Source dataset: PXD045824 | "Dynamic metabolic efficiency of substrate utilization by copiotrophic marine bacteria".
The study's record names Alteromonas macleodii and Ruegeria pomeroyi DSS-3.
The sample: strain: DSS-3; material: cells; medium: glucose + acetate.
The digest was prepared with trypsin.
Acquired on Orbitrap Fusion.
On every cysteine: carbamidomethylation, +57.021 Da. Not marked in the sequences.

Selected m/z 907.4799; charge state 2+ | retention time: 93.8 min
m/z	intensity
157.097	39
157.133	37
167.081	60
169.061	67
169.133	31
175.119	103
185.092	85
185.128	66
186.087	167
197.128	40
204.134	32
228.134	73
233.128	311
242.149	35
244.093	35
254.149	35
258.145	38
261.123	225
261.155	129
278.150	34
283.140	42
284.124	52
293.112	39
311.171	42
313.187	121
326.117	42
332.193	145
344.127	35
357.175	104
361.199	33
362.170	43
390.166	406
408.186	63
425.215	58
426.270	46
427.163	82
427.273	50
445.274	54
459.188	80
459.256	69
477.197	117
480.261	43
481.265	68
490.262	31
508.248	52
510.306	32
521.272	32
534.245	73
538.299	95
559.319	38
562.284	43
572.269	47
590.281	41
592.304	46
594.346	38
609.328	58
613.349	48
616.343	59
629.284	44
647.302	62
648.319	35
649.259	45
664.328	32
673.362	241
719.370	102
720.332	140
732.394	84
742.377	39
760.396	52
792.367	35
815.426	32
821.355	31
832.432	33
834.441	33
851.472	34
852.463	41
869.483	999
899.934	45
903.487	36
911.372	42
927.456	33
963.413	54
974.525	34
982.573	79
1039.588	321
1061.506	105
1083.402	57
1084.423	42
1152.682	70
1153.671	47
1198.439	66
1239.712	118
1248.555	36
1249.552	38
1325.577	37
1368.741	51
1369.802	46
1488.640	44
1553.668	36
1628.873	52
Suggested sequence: GQPYESLGLPVGGNIAGGK - 99%
Mass error: +4.5 ppm | Bonds covered: 15 of 18 | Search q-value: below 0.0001 | Source protein: Outer membrane protein, OMP85 family (SPO0868, Q5LV34) | Position in protein: 499-517 | Measured neutral mass: 1812.945 Da | Order not fixed by the main ion series: G1-Q2, P10-V11, G18-K19
Interpreted peaks:
  169.061 b2-NH3
  186.087 b2
  204.134 y2
  242.149 int IAG
  254.149 int PVG
  258.145 int SLG
  261.155 y3
  283.140 b3
  311.171 int PVGG
  332.193 y4
  390.166 int PYE
  425.215 int PVGGN
  445.274 y5
  477.197 int PYES
  538.299 int PVGGNI
  559.319 y6
  590.281 int PYESL
  616.343 y7
  647.302 int PYESLG
  673.362 y8
  852.463 y10-NH3
  869.483 y10
  927.456 b9-H2O
  982.573 y11
  1039.588 y12
  1152.682 y13
  1239.712 y14
  1368.741 y15
  1628.873 y17